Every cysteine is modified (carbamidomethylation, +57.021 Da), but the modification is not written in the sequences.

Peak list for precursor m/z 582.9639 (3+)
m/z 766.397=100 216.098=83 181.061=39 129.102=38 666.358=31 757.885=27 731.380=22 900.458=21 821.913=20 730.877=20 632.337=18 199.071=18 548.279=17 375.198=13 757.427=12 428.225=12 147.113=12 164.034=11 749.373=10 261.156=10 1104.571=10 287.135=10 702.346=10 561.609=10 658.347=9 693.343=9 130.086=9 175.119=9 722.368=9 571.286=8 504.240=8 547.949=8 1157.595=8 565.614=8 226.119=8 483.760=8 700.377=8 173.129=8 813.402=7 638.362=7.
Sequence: SQAEARPIFDKENNK
Conf.: almost certain, 99%
Not ruled out: nothing close
Modifications: none | Chemical formula: C74H119N23O26 | Theoretical neutral mass: 1745.8697 Da | Precursor error: +0.1 ppm | Intensity explained: 65% | Cleavages seen: 9 of 14 | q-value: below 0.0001 | Protein: 2',3'-cyclic-nucleotide 2'-phosphodiesterase/3'-nucleotidase (cpdB, B6ELP1) | Residues: 327-341 | Protein's organism: Aliivibrio salmonicida | Observed mass: 1745.870 Da | Order not shown by the fragments: S1-Q2, A5-R6, P7-D10
Labelled peaks: y(1) = 147.113, y(2) = 261.156, y(3) = 375.198, y(4) = 504.240, y(5) = 632.337, y(9) = 1104.571, y(11)++ = 666.358, y(12)++ = 730.877, y(13)++ = 766.397, b(2) = 216.098, b(3) = 287.135, y(1)-H2O = 129.102, y(1)-NH3 = 130.086, y(13)-NH3++ = 757.885, y(14)-NH3++ = 821.913, b(2)-NH3 = 199.071, int AEAR = 428.225, y(12)++ isotope = 731.380

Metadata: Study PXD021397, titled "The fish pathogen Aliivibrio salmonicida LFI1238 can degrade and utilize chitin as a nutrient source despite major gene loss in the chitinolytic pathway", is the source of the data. In terms of species, the sample is from Aliivibrio salmonicida LFI1238. Sample details: strain: LFI1238; medium: minimal medium with 1% beta-chitin as sole carbon source; time: mid-exponential phase. For digestion, trypsin was used. Note that the data were acquired on Q Exactive with HCD fragmentation.